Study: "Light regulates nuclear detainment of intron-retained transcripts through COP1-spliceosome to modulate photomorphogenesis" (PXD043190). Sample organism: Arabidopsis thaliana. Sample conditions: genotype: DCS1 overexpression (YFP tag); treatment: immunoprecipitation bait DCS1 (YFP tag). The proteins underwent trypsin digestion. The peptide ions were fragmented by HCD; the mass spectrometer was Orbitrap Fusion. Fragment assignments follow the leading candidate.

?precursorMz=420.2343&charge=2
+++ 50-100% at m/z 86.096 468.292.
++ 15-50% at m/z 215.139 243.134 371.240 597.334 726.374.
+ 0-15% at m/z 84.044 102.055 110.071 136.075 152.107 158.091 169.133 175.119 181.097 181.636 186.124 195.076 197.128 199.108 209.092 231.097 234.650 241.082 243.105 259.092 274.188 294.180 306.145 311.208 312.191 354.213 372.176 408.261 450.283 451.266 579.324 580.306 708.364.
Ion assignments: 175.119: y_1 +R; 274.188: y_2 +V; 371.240: y_3 +P; 468.292: y_4 +P; 234.650: y_4²⁺; 597.334: y_5 +E; 726.374: y_6 +E; 243.134: b_2 +LE; 372.176: b_3 +E; 158.091: y_1-NH3; 354.213: y_3-NH3; 450.283: y_4-H2O; 451.266: y_4-NH3; 579.324: y_5-H2O; 580.306: y_5-NH3; 708.364: y_6-H2O; 215.139: a_2; 169.133: internal PV-CO; 197.128: internal PV; 231.097: internal EE-CO; 241.082: internal EE-H2O; 259.092: internal EE; 294.180: internal PPV; 84.044: Imm-E-H2O; 86.096: Imm-L/I; 102.055: Imm-E
Peptide call: LEEPPVR (confidence 0.99)
Modifications: none; Formula: C37H62N10O12; Theoretical neutral mass: 838.4549 Da; Bonds covered: 6 of 6; Residues the ladder does not order: none